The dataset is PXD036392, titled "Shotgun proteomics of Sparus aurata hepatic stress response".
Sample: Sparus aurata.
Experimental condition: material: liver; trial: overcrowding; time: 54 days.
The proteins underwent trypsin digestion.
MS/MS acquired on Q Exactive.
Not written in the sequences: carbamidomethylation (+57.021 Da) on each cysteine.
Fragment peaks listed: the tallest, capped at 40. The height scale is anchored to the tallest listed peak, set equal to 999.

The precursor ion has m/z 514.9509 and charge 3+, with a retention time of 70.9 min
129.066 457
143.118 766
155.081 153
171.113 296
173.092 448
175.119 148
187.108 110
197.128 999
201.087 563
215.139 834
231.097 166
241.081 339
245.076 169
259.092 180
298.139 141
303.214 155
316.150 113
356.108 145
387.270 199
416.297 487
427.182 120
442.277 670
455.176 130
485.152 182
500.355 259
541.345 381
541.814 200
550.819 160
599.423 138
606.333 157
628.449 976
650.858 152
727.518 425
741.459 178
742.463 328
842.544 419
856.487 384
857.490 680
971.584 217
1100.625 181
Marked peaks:
303.214	y2 +RK
416.297	y3 +L
628.449	y5 +LV
727.518	y6 +V
842.544	y7 +D
971.584	y8 +E
1100.625	y9 +E
550.819	y9^2
650.858	y11^2 +AE
541.814	y9-H2O^2
606.333	y10-H2O^2
215.139	a2
Best candidate: EIAEEEDVLVLRK
Chance of being right: 99%
Mods: none
Elemental formula: C67H115N17O24
Monoisotopic mass: 1541.8301 Da
Share of listed intensity explained: 33%
Protein: Protein disulfide-isomerase (P4HB, A0A671TNP4)
Position in protein: 17-29
Species: Sparus aurata
Neutral mass: 1541.831 Da
Order not fixed by the main ion series: E1-I2, A3-E4, L9-V10, R12-K13